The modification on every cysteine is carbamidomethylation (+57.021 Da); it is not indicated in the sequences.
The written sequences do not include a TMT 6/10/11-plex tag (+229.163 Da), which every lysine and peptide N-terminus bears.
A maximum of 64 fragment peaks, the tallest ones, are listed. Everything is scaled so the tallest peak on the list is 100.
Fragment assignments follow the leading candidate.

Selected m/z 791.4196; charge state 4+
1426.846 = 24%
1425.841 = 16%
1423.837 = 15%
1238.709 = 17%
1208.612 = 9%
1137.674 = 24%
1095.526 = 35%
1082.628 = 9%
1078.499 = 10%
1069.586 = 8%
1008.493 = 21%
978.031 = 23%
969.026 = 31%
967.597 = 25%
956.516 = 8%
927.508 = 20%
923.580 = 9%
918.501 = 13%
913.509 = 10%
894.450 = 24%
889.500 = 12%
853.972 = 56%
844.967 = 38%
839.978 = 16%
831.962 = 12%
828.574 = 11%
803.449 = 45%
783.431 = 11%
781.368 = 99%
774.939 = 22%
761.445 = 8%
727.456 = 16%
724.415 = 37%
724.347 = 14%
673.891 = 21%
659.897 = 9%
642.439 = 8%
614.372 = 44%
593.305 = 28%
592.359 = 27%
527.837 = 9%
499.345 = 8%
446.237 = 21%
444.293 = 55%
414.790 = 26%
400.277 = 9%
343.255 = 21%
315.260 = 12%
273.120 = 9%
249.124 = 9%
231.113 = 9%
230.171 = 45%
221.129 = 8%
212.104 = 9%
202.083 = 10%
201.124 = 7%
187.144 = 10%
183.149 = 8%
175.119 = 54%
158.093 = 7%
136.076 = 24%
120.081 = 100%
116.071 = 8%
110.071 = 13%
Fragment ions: y1 +R = 175.12, y4 +GVD = 446.24, y5 +F = 593.31, y6 +M = 724.35, y7 +G = 781.37, y8 +L = 894.45, y9 +N = 1008.49, y10 +S = 1095.53, y11 +L = 1208.61, b3 +QLK = 828.57, b3^2 = 414.79, b5^2 +PE = 527.84, b6^2 +E = 592.36, b7^2 +Y = 673.89, b8^2 +T = 724.42, b9^2 +T = 774.94, b10^2 +G = 803.45, b11^2 +T = 853.97, b12^2 +F = 927.51, b13^2 +T = 978.03, y1-NH3 = 158.09, y2-NH3 = 273.12, y10-NH3 = 1078.50, b11-H2O^2 = 844.97, b12-H2O^2 = 918.50, b13-H2O^2 = 969.03, b15-NH3^2 = 1069.59, int(LS) = 201.12, int(SN) = 202.08, int(TF-CO) = 221.13, int(TF-H2O) = 231.11, int(TF) = 249.12, imm F = 120.08, imm Y = 136.08, tag ion = 230.17
Match: QLKPEEYTTGTFTLSNLGMFGVDR
How sure: good, 95%
Next best: none
Elemental formula: C136[13C]8H226N32[15N]2O43S; Monoisotopic mass: 3161.6473 Da; Error: +0.6 ppm; Bonds covered: 18 of 23; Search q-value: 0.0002; Observed mass: 3161.649 Da

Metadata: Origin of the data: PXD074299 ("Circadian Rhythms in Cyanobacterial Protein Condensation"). Derived from Synechococcus elongatus PCC 7942 = FACHB-805. Sample conditions: strain: PCC 7942; time: dawn; extract: soluble supernatant fraction. The enzyme used for digestion was trypsin. The spectra come from Orbitrap Fusion Lumos, and fragmentation was by HCD.